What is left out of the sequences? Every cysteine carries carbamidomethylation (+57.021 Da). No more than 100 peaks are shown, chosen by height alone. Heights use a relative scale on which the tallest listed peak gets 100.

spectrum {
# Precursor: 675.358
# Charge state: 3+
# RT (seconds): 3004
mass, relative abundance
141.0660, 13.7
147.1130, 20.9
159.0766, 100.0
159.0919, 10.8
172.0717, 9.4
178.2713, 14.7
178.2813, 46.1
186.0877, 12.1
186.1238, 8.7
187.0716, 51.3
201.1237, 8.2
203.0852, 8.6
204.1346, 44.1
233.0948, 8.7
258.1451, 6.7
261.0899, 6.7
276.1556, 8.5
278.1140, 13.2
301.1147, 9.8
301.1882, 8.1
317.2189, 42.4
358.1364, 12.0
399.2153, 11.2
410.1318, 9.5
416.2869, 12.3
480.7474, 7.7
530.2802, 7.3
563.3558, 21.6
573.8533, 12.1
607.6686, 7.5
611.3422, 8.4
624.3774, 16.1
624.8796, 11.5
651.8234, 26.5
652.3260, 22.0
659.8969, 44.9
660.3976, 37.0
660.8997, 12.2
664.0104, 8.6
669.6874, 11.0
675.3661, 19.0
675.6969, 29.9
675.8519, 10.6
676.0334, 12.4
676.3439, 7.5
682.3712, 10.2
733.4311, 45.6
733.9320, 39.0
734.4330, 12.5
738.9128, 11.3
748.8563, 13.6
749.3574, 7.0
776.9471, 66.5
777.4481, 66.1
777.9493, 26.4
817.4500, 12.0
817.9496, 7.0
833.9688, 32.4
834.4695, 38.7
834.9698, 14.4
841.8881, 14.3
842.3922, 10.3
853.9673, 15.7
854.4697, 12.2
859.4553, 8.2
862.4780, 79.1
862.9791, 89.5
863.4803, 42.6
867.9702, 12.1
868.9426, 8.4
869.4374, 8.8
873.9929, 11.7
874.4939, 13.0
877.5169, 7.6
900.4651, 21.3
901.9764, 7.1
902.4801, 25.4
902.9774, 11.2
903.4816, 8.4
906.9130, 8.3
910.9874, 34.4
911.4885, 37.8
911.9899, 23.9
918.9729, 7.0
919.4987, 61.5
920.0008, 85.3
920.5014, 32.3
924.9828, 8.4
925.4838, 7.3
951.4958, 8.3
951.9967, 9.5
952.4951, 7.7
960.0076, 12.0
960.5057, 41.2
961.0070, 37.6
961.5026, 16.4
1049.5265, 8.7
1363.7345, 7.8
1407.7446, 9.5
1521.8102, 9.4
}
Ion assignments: y1 147.1130 | a2 159.0766 | int NG 172.0717 | int AN 186.0877 | y2-H2O 186.1238 | b2 187.0716 | int LS 201.1237 | y2 204.1346 | b3 301.1147 | y3 317.2189 | b4 358.1364 | y4 416.2869 | y5 563.3558 | y10^2 573.8533 | y11^2 624.3774 | y11^2 M+1 624.8796 | y12^2 659.8969 | y12^2 M+1 660.3976 | y12^2 M+2 660.8997 | precursor-NH3^3 669.6874 | y13^2 733.4311 | y13^2 M+1 733.9320 | y13^2 M+2 734.4330 | y14^2 776.9471 | y14^2 M+1 777.4481 | y14^2 M+2 777.9493 | y15^2 833.9688 | y15^2 M+1 834.4695 | y15^2 M+2 834.9698 | y16-NH3^2 853.9673 | y16-NH3^2 M+1 854.4697 | y16^2 862.4780 | y16^2 M+1 862.9791 | y16^2 M+2 863.4803 | y8 877.5169 | y17-NH3^2 910.9874 | y17-NH3^2 M+1 911.4885 | y17-NH3^2 M+2 911.9899 | y17^2 919.4987 | y17^2 M+1 920.0008 | y17^2 M+2 920.5014
Interpretation: DANGNSFATRLSNIFVIGK
Confidence in the match: 99%
Alternative assignments: none in contention
Mods: none
Chemical formula: C89H142N26O28
Backbone bonds with an ion: 14 of 18
Source protein: Small ribosomal subunit protein eS4, X isoform (RPS4X, P62701)
Protein positions: 212-230
Measured neutral mass: 2023.052 Da
Order not fixed by the main ion series: D1-A2, R10-L11, S12-I14

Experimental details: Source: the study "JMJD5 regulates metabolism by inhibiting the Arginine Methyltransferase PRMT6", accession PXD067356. Species in the dataset: Homo sapiens and Mus musculus. The sample: genotype: JMJD5 wild type. The enzyme used for digestion was trypsin. MS instrument: Orbitrap Fusion Lumos | fragmentation: HCD.